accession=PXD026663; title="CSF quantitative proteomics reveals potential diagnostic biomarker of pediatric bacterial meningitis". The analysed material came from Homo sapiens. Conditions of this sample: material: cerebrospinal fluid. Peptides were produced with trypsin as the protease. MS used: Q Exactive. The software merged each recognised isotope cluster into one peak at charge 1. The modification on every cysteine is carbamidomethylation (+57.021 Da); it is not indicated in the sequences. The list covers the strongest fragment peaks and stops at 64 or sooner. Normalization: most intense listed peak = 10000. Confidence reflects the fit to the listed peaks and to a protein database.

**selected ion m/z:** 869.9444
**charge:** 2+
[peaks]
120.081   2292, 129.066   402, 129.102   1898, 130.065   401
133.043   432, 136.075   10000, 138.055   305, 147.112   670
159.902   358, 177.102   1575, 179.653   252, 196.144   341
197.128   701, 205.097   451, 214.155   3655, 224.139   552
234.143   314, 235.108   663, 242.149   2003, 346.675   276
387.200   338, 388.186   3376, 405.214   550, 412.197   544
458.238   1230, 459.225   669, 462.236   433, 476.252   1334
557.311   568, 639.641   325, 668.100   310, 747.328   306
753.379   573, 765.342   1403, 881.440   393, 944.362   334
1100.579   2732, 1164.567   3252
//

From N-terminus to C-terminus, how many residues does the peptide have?
Number of residues: 15.

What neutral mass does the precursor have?
1737.874 Da, where the mass equals 2 times (m/z − 1.00728).

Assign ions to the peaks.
{"y1-H2O": 129.102, "Imm-Y": 136.075, "y1": 147.112, "internal VP": 197.128, "a2": 214.155, "b2-H2O": 224.139, "y2": 234.143, "internal YA": 235.108, "b2": 242.149, "b3-H2O": 387.200, "b3-NH3": 388.186, "b3": 405.214, "internal PWQ": 412.197, "b4-H2O": 458.238, "b4-NH3": 459.225, "b4": 476.252, "b5-H2O": 557.311, "y7": 753.379, "y8": 881.440, "y10": 1164.567}

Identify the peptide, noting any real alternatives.
QIYAVPWQGTM[+15.9949]TLSK, confident, 99%

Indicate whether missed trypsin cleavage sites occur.
Missed cleavages: none.

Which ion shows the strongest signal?
At m/z 136.075: Imm-Y, corresponding to the immonium ion of tyrosine.